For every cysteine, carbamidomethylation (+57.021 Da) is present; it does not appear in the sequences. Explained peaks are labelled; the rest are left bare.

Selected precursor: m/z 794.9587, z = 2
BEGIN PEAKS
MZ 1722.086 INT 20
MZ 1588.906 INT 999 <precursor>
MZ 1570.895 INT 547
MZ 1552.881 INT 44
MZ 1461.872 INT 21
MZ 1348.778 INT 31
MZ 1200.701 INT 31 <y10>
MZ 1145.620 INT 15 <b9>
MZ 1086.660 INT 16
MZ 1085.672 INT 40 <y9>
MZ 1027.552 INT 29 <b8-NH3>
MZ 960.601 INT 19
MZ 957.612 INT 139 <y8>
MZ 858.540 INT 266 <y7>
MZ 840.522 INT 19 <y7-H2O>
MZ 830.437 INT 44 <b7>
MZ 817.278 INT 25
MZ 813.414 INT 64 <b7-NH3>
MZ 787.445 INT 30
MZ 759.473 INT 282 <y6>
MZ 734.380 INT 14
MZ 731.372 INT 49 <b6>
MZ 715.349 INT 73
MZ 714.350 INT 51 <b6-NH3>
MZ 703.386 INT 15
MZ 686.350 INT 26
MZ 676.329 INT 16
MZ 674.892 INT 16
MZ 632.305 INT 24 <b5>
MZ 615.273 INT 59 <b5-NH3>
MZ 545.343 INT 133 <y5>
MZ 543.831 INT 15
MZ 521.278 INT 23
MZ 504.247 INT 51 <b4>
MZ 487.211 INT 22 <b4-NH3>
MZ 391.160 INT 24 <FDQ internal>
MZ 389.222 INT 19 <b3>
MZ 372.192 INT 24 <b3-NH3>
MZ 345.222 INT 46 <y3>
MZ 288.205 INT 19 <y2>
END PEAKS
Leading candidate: QLFDQVVK[+86.0368]TVGLR
Confidence: 90%
Alternative assignments: -
Calculated mass: 1587.8984 Da
Error: +2.8 ppm
Share of listed intensity explained: 72%
Bonds covered: 9 of 12
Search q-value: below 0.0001

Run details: Sampled organism(s): Mus musculus. Recorded for this sample: material: kidney. Protease: trypsin. The mass spectrometer used for acquisition was timsTOF Pro. Fragment peaks have been charge-reduced to 1+ wherever their charge could be determined.